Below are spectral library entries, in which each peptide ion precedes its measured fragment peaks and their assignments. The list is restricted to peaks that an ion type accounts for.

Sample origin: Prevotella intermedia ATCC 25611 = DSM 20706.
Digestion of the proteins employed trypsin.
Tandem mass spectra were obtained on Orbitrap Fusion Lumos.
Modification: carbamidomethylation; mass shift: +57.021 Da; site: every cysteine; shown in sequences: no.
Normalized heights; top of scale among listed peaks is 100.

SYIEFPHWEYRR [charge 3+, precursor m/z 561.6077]
120.081 Th, 12 = F immonium
136.076 Th, 17 = Y immonium
175.119 Th, 14 = y1
215.139 Th, 6 = int. IE-CO
223.108 Th, 97 = a2
235.119 Th, 6 = int. PH
243.134 Th, 10 = int. IE
251.103 Th, 24 = b2
465.223 Th, 6 = y6-NH3^2+
473.736 Th, 9 = y6^2+
513.750 Th, 11 = y7-NH3^2+
522.263 Th, 43 = y7^2+
587.286 Th, 5 = y8-NH3^2+
595.797 Th, 47 = y8^2+
651.313 Th, 13 = y9-H2O^2+
651.811 Th, 13 = y9-NH3^2+
660.318 Th, 65 = y9^2+
708.348 Th, 9 = y10-NH3^2+
716.860 Th, 100 = y10^2+
792.378 Th, 7 = y5-NH3
809.404 Th, 5 = y5
1026.491 Th, 5 = y7-NH3
Assignment confidence: 0.99

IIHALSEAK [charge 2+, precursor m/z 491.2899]
84.080 Th, 29 = K-NH3 immonium
86.096 Th, 66 = L/I immonium
102.054 Th, 5 = E immonium
110.071 Th, 64 = H immonium
129.102 Th, 58 = y1-H2O
130.086 Th, 26 = y1-NH3
147.112 Th, 38 = y1
199.180 Th, 38 = a2
200.139 Th, 7 = y2-H2O
209.103 Th, 21 = y4-NH3^2+
218.150 Th, 37 = y2
227.176 Th, 7 = b2
251.150 Th, 7 = int. IH
322.186 Th, 10 = int. IHA
364.233 Th, 21 = b3
378.205 Th, 100 = y7^2+
418.237 Th, 8 = b8^2+
434.224 Th, 10 = y4
434.748 Th, 11 = y8^2+
435.273 Th, 6 = b4
547.308 Th, 17 = y5
618.345 Th, 44 = y6
755.403 Th, 38 = y7
Assignment confidence: 0.99

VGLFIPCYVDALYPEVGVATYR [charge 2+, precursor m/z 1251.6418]
120.080 Th, 38 = F immonium
136.075 Th, 16 = Y immonium
229.119 Th, 10 = int. EV
233.165 Th, 15 = int. LF-CO
258.091 Th, 21 = int. PC
261.159 Th, 10 = int. LF
270.181 Th, 53 = b3
318.181 Th, 28 = int. GLF
389.254 Th, 32 = a4
417.250 Th, 26 = b4
421.154 Th, 31 = int. PCY
482.261 Th, 8 = int. PEVGV
520.224 Th, 12 = int. PCYV
635.252 Th, 19 = int. PCYVD
666.356 Th, 12 = y6
706.285 Th, 9 = int. PCYVDA
765.422 Th, 12 = y7
991.520 Th, 98 = y9
1154.584 Th, 41 = y10
1267.663 Th, 19 = y11
1338.704 Th, 55 = y12
1453.734 Th, 33 = y13
1552.807 Th, 14 = y14
1715.874 Th, 8 = y15
1716.866 Th, 16 = y15 isotope
1972.946 Th, 100 = y17
Assignment confidence: 0.99